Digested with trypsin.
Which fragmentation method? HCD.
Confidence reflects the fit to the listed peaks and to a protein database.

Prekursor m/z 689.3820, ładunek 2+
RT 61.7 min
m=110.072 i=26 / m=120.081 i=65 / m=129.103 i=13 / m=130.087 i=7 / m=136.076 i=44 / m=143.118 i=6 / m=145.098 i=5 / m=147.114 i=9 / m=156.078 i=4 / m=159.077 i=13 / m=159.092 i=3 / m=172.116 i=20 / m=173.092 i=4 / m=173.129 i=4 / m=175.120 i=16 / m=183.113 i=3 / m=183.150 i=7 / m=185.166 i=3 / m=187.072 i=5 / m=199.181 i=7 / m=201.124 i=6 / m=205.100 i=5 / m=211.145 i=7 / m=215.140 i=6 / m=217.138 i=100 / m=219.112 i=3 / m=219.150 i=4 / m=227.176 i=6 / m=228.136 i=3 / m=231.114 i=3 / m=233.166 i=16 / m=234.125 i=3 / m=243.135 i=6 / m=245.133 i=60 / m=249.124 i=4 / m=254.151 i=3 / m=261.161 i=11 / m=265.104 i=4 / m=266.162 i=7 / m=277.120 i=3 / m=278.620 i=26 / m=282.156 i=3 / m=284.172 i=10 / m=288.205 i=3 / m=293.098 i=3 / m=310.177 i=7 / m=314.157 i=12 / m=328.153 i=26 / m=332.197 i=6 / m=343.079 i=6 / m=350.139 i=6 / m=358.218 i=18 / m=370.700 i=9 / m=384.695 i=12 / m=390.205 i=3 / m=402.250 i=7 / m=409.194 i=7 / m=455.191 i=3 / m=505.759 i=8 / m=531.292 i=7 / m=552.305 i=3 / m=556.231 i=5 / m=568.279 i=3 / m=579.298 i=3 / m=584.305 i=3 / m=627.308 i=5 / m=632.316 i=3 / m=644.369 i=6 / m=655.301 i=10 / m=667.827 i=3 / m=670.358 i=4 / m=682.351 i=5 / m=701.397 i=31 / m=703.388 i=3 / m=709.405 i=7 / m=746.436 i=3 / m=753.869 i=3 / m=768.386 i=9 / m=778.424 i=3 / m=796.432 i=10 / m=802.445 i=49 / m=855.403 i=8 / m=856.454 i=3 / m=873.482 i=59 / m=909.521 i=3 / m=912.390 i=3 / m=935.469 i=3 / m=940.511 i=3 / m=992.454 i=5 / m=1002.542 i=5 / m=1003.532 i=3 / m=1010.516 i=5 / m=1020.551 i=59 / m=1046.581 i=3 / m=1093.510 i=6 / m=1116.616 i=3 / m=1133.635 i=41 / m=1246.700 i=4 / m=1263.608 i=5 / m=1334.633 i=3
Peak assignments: [(120.081, "immonium F"), (145.098, "int AT-CO"), (159.077, "int TG"), (173.092, "int AT"), (175.120, "y(1)"), (199.181, "int IL-CO"), (215.140, "int IE-CO"), (217.138, "a(2)"), (219.112, "int FA"), (227.176, "int IL"), (228.136, "int NI"), (233.166, "int LF-CO"), (243.135, "int IE"), (245.133, "b(2)"), (261.161, "int LF"), (288.205, "y(2)"), (332.197, "int LFA"), (358.218, "b(3)"), (402.250, "y(3)"), (531.292, "y(4)"), (644.369, "y(5)"), (701.397, "y(6)"), (802.445, "y(7)"), (856.454, "y(8)-NH3"), (873.482, "y(8)"), (1002.542, "y(9)-H2O"), (1003.532, "y(9)-NH3"), (1020.551, "y(9)"), (1116.616, "y(10)-NH3"), (1133.635, "y(10)")]
Sequence: MILFATGIENIR
Est. probability: 85%
Alternatives: MILFATGLENIR, probability 15%
Mods: none | Formula: C62H104N16O17S | Mass error: +0.6 ppm | Share of listed intensity explained: 57% | Neutral mass: 1376.749 Da | Order not shown by the fragments: M1-I2